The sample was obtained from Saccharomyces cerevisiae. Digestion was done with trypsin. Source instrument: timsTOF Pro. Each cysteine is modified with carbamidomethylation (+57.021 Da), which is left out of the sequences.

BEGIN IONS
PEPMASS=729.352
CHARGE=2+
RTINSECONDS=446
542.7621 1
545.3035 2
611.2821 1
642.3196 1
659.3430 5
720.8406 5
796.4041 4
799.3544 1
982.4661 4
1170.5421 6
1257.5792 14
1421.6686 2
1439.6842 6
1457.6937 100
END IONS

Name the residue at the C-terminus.
R (arginine).

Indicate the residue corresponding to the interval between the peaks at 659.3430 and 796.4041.
Taking the difference yields 137.0611, in agreement with histidine (H), residue mass 137.0589.

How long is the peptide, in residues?
Length: 13 residues.

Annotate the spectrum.
y(4) 545.3035; y(5) 659.3430; y(6) 796.4041; y(8) 982.4661; y(10) 1170.5421; y(11) 1257.5792; b(8) 799.3544; y(5)-NH3 642.3196; precursor-NH3++ 720.8406; precursor 1457.6937

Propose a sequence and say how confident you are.
SLSSTGEHNQELR (confidence 99%)

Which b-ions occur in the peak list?
b8.

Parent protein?
Nitrogen permease regulator 3 (NPR3, P38742), residues 312 to 324.